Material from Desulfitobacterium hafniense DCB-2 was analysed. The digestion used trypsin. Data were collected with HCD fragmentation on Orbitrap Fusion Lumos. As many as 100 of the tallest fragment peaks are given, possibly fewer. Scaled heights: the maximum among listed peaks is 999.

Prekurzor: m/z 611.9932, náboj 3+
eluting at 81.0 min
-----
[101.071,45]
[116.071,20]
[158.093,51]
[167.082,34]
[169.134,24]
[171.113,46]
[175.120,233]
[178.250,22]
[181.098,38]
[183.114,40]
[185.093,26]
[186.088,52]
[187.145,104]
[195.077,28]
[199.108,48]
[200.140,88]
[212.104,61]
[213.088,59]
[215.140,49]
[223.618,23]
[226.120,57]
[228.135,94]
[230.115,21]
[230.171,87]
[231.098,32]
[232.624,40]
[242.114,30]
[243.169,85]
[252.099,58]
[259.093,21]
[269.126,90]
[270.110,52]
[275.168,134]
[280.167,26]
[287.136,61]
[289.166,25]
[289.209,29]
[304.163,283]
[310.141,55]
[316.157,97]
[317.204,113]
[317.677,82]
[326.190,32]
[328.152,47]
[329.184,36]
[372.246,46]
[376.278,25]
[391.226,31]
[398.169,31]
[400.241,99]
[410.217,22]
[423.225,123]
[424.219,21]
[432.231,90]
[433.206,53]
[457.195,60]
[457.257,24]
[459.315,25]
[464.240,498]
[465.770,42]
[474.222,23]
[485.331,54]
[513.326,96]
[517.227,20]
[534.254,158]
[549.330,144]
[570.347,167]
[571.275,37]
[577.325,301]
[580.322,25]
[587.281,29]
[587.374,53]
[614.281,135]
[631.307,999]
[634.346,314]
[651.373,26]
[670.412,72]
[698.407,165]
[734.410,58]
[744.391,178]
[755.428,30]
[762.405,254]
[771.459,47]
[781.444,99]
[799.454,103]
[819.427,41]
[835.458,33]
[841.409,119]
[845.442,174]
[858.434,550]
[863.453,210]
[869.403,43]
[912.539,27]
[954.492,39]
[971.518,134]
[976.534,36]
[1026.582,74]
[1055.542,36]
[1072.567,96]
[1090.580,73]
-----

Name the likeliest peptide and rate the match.
(+229.16)-SM(+15.99)IGQTLNLPTEER (secure, 99%)

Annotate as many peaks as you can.
Q immonium (101.071), y1-NH3 (158.093), int IG (171.113), y1 (175.120), int PT-H2O (181.098), int GQ (186.088), int TL-CO (187.145), int PT (199.108), int LN-CO (200.140), int QT-H2O (212.104), int TE-H2O (213.088), int TL (215.140), int LN (228.135), int QT (230.115), tag ion (230.171), int TE (231.098), int EE (259.093), y2-NH3 (287.136), a1 (289.209), y2 (304.163), int PTE-H2O (310.141), y5²⁺ (316.157), b1 (317.204), int PTE (328.152), int TLN (329.184), b2-CH4SO (400.241), y3 (433.206), int PTEE (457.195), b2 (464.240), b3-CH4SO (513.326), y4-NH3 (517.227), y4 (534.254), a3 (549.330), b4-CH4SO (570.347), b3 (577.325), y5-NH3 (614.281), y5 (631.307), b4 (634.346), b5-CH4SO (698.407), a5 (734.410), y6 (744.391), b5 (762.405), b6-CH4SO (799.454), a6 (835.458), y7-NH3 (841.409), b6-H2O (845.442), y7 (858.434), b6 (863.453), b7-CH4SO (912.539), y8-NH3 (954.492), y8 (971.518), b7 (976.534), b8-CH4SO (1026.582), y9-NH3 (1055.542), y9 (1072.567), b8 (1090.580)